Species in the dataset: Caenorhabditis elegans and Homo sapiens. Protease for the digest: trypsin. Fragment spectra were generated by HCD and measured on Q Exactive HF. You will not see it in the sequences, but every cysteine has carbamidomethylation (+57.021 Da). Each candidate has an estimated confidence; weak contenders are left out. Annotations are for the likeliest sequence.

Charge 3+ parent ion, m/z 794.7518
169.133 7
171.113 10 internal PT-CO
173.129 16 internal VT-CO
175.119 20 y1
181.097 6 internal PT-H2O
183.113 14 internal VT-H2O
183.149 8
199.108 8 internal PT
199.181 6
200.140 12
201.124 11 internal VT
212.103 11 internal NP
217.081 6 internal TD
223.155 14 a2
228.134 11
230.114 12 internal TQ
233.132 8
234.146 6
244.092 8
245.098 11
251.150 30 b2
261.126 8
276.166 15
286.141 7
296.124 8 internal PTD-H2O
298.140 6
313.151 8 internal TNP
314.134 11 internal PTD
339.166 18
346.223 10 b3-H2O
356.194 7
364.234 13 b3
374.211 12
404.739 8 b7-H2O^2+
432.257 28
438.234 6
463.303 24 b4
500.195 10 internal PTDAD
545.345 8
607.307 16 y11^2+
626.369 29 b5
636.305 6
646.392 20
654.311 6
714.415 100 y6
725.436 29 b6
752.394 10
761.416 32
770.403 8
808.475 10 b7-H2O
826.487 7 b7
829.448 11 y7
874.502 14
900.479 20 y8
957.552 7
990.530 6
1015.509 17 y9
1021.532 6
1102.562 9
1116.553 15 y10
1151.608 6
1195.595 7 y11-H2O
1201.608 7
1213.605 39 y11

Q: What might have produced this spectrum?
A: HLLVYVTQTNPTDADPSELLR
Chance of being right: 99%
Probable second peptide in the scan: QVQVDTVFAQDEM(ox)IDTIGVTR, charge 3, m/z 794.40; its peaks: 228.134 [b2] | 276.166 [y2] | 356.194 [b3] | 432.257 [y4] | 545.345 [y5] | 646.392 [y6] | 761.416 [y7] | 770.403 [b7] | 874.502 [y8] | 1021.532 [y9]